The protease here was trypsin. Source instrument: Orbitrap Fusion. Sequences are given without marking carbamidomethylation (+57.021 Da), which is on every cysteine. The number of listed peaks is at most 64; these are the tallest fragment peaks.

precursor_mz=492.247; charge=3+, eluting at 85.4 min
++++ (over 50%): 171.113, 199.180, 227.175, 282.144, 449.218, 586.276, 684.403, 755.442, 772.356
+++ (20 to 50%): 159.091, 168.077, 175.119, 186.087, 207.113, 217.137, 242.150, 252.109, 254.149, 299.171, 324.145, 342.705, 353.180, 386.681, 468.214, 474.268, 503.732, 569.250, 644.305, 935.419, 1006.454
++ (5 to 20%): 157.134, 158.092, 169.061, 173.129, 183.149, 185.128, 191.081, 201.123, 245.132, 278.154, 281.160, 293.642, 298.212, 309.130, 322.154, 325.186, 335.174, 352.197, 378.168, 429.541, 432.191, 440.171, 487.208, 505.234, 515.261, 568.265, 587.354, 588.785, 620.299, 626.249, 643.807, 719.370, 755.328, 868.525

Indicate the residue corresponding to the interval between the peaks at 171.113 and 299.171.
Spacing 128.058 -> glutamine (Q), residue mass 128.059.

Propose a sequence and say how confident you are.
GLQGLAYWHNGMK
ID confidence: high
Lower-ranked matches: none found

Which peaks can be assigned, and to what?
157.13 int LA-CO, 158.09 int QG-CO, 159.09 W immonium, 171.11 b2, 185.13 int LA, 186.09 int QG, 242.15 int LQ, 252.11 int HN, 278.15 y2, 281.16 b3-H2O, 282.14 b3-NH3, 293.64 y5++, 299.17 b3, 309.13 int HNG, 324.15 int WH, 335.17 y3, 378.17 y6-NH3++, 386.68 y6++, 432.19 y4-NH3, 440.17 int HNGM, 449.22 y4, 468.21 y7++, 487.21 int YWH, 503.73 y8++, 569.25 y5-NH3, 586.28 y5, 588.79 y10++, 644.31 y11-NH3++, 755.33 y6-NH3, 772.36 y6, 935.42 y7, 1006.45 y8